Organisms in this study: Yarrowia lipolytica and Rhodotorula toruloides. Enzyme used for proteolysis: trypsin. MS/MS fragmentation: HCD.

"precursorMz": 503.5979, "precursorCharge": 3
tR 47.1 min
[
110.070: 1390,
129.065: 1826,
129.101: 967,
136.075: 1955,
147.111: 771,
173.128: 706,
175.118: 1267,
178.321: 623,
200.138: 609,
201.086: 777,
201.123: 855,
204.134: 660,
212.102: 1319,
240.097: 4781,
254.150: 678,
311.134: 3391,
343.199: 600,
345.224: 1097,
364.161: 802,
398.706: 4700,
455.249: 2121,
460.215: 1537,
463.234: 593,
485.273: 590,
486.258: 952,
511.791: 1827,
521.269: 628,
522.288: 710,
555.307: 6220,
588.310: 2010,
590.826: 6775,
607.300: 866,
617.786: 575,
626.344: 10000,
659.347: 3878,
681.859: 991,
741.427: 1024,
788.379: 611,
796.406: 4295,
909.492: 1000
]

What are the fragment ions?
175.118  y1 +R
345.224  y3 +GL
588.310  y6 +GAD
659.347  y7 +A
796.406  y8 +H
398.706  y8²⁺
909.492  y9 +I
455.249  y9²⁺
511.791  y10²⁺ +L
555.307  y11²⁺ +S
590.826  y12²⁺ +A
626.344  y13²⁺ +A
681.859  y14-NH3²⁺
240.097  b2-H2O
311.134  b3-H2O
129.065  internal AG
173.128  internal SL-CO
201.123  internal SL
343.199  internal AASL
110.070  immonium H

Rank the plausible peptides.
EQAASLIHAGADGLR - 0.99

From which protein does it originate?
Inosine-5'-monophosphate dehydrogenase (FGENESH: predicted gene_1.27, A0A0K3CAJ2, Rhodotorula toruloides), residues 313 to 327 (other genes whose proteins hold it: 2).

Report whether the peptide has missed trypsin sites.
Missed cleavages: none.